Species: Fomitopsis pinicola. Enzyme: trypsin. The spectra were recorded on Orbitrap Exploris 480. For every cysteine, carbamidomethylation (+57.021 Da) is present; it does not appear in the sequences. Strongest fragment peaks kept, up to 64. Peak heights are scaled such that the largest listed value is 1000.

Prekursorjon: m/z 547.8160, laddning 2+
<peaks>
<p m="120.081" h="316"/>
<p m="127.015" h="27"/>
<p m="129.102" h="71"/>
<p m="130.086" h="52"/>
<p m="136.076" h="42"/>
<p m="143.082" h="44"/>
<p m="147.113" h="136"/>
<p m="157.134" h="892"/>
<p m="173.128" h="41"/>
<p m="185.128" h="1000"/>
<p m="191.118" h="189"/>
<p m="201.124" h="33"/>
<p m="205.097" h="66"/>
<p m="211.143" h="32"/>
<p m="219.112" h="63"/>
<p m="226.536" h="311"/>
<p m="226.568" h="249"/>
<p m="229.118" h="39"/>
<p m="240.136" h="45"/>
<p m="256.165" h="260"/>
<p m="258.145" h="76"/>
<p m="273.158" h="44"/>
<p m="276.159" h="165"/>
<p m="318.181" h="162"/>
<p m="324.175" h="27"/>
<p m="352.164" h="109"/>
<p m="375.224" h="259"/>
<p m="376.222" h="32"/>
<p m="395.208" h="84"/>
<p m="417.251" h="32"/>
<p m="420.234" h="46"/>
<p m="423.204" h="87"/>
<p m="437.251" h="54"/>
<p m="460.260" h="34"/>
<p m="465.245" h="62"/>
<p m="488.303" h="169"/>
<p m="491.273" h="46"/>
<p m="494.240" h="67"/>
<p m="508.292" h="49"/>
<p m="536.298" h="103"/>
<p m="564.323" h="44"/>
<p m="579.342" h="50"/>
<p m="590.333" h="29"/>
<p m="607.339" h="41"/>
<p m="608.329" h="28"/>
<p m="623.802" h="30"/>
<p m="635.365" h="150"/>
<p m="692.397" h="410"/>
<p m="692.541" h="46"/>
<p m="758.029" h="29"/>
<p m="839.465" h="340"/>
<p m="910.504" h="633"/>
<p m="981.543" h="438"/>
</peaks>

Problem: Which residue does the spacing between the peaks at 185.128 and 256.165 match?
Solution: A residue mass of 71.037, that of alanine (A), matches the observed gap of 71.037.

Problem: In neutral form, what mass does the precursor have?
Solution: 1093.617 Da, which is the difference m/z − 1.00728 multiplied by 2.

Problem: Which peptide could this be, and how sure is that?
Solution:
- IAAFGFLVEK, probability 99%

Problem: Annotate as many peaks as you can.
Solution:
185.13: b2
157.13: a2
910.50: y8
981.54: y9
692.40: y6
839.47: y7
120.08: imm(F)
256.17: b3
375.22: y3
191.12: internal AF-CO
488.30: y4
276.16: y2
318.18: internal GFL
147.11: y1
352.16: internal FGF
423.20: internal AFGF
258.15: y2-H2O
129.10: y1-H2O
205.10: internal FG
219.11: internal AF
130.09: y1-NH3
491.27: y9++
420.23: y7++
143.08: internal AA
229.12: internal VE
460.26: b5
201.12: internal VE-CO
417.25: internal GFLV

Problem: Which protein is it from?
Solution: Enoyl reductase (ER) domain-containing protein (FOMPIDRAFT_1023738, S8FFX6, Fomitopsis schrenkii), residues 47 to 56.